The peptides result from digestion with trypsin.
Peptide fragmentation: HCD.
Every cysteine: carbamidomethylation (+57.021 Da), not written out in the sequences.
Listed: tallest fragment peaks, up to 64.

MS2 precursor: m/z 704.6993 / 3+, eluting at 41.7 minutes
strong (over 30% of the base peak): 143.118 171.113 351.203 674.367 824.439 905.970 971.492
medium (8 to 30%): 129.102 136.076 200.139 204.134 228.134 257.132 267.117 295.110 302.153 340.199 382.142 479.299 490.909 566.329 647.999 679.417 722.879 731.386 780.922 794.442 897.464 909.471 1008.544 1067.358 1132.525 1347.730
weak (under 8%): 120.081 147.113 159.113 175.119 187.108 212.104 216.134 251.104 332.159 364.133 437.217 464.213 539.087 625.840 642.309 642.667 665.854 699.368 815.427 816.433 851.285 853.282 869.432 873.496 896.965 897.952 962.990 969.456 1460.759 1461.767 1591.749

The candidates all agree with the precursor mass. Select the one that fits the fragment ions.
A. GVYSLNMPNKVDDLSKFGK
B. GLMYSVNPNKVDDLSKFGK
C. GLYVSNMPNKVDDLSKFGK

B, sequence GLMYSVNPNKVDDLSKFGK.

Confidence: near certain, 99%
Fragment matches: Imm-F 120.081, y1-H2O 129.102, Imm-Y 136.076, a2 143.118, y1 147.113, b2 171.113, y2-NH3 187.108, y2 204.134, internal NP 212.104, internal SK 216.134, internal YS 251.104, internal MY-CO 267.117, internal MY 295.110, b3 302.153, internal PNK 340.199, y3 351.203, internal MYS-H2O 364.133, internal MYS 382.142, internal YSVN 464.213, y4 479.299, y5 566.329, y11^2 625.840, y17^3 647.999, y12-NH3^2 665.854, y12^2 674.367, y6 679.417, y13-NH3^2 722.879, y13^2 731.386, y14^2 780.922, y7 794.442, y15-H2O^2 815.427, y15^2 824.439, y16-H2O^2 896.965, y16-NH3^2 897.464, y16^2 905.970, y8 909.471, y17^2 971.492, y9 1008.544, y12 1347.730, y13 1461.767